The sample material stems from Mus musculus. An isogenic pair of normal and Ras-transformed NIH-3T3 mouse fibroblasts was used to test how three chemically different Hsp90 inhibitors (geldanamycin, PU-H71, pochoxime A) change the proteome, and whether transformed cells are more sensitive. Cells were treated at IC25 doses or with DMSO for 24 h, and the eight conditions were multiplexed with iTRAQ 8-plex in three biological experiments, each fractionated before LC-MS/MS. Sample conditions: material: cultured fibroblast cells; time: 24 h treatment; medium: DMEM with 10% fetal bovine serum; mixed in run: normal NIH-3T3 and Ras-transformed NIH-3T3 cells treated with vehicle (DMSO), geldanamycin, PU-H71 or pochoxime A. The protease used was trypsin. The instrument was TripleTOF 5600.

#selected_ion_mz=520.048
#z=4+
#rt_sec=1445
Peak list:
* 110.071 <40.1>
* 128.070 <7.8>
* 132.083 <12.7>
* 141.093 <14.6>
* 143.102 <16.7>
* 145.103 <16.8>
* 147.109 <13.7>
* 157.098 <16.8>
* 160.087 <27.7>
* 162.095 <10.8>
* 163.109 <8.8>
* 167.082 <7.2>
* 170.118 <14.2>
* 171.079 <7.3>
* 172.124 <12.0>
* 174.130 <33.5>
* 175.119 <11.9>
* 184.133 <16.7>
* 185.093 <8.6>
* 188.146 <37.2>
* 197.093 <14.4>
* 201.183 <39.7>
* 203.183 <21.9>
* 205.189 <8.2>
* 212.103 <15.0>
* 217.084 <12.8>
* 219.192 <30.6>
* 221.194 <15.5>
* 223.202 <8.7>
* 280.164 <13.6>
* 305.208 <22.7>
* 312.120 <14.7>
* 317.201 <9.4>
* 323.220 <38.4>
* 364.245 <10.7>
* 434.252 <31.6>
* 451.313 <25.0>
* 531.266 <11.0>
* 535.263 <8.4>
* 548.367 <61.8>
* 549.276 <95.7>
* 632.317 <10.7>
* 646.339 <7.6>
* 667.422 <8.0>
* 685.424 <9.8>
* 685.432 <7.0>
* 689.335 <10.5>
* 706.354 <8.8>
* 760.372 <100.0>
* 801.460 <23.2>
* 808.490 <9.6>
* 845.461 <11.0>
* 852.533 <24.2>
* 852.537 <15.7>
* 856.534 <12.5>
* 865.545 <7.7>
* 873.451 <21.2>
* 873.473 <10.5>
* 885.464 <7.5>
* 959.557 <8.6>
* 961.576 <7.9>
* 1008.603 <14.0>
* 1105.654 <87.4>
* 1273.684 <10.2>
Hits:
  (+304.21)-EDPNLVPSISNK(+304.21)R (confident)
PTMs: an iTRAQ 8-plex tag on the N-terminus and an iTRAQ 8-plex tag on K12
Elemental formula: C76[13C]14H153N25[15N]2O28
Monoisotopic mass: 2076.1789 Da
Cleavages seen: 8 of 12
Labelled peaks: 175.119 y(1), 808.490 y(4), 1008.603 y(6), 1105.654 y(7), 434.252 b(1), 549.276 b(2), 760.372 b(4), 873.451 b(5), 531.266 b(2)-H2O, 845.461 a(5), 305.208 cleaved tag